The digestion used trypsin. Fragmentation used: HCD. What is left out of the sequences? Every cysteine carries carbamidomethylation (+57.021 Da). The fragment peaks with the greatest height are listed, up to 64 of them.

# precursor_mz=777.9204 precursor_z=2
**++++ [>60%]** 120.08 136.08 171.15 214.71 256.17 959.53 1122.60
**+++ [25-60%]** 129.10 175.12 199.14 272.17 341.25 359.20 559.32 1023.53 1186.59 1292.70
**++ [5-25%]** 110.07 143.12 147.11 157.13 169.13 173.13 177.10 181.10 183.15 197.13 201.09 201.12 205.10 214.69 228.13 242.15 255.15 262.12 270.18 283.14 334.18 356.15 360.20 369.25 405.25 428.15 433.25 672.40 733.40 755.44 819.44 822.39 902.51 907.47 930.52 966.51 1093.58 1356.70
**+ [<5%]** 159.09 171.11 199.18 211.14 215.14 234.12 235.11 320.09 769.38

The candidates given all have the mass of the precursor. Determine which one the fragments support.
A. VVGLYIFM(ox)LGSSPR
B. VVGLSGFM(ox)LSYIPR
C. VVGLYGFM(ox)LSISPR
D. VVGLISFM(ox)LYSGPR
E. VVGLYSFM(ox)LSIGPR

Chosen: C (VVGLYGFM(ox)LSISPR).

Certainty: 99%
Peaks accounted for: 175.12 -> y1; 272.17 -> y2; 359.20 -> y3; 559.32 -> y5; 672.40 -> y6; 819.44 -> y7; 966.51 -> y8; 1023.53 -> y9; 1186.59 -> y10; 1356.70 -> y12; 199.14 -> b2; 256.17 -> b3; 369.25 -> b4; 255.15 -> y2-NH3; 755.44 -> y7-CH4SO; 902.51 -> y8-CH4SO; 959.53 -> y9-CH4SO; 1122.60 -> y10-CH4SO; 1292.70 -> y12-CH4SO; 171.15 -> a2; 341.25 -> a4; 143.12 -> internal GL-CO; 171.11 -> internal GL; 173.13 -> internal LS-CO; 177.10 -> internal GF-CO; 201.12 -> internal LS; 205.10 -> internal GF; 270.18 -> internal VGL; 334.18 -> internal GLY; 433.25 -> internal VGLY; 120.08 -> imm(F); 136.08 -> imm(Y)